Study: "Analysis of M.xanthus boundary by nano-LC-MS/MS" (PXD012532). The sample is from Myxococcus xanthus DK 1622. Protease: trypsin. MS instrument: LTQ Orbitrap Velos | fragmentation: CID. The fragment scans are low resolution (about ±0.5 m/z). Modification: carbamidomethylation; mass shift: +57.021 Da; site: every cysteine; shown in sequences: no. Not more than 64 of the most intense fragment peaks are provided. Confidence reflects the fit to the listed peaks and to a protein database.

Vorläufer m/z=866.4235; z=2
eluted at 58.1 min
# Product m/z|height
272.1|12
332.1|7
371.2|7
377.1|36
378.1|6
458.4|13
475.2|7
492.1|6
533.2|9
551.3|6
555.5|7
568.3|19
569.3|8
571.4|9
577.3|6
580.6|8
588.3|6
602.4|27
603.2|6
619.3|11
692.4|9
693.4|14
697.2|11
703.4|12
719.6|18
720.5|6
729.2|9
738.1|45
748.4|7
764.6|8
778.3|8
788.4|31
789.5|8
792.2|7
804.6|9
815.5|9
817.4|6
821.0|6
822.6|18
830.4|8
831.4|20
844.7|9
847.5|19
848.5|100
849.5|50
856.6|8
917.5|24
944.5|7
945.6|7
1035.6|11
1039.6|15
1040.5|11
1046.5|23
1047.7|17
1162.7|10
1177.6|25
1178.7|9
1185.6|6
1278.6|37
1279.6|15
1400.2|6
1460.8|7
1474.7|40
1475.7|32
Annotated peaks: y3 +VPR = 371.2, y4 +S = 458.4, y5 +L = 571.4, y7 +GC = 788.4, y8 +E = 917.5, y9 +E = 1046.5, y10 +M = 1177.6, y11 +T = 1278.6, y13 +PV = 1474.7, y13(2+) = 738.1, b7 = 815.5, b8 +E = 944.5, b13 = 1460.8, y7 isotope = 789.5, y10 isotope = 1178.7, y11 isotope = 1279.6, y13 isotope = 1475.7
Proposed sequence: KEPVTMEEGCLSVPR
Posterior probability: 99%
Competing matches: none
Error: -0.4 ppm; Residues whose order the peaks leave open: K1-E2, P3-V4, G9-C10, P14-R15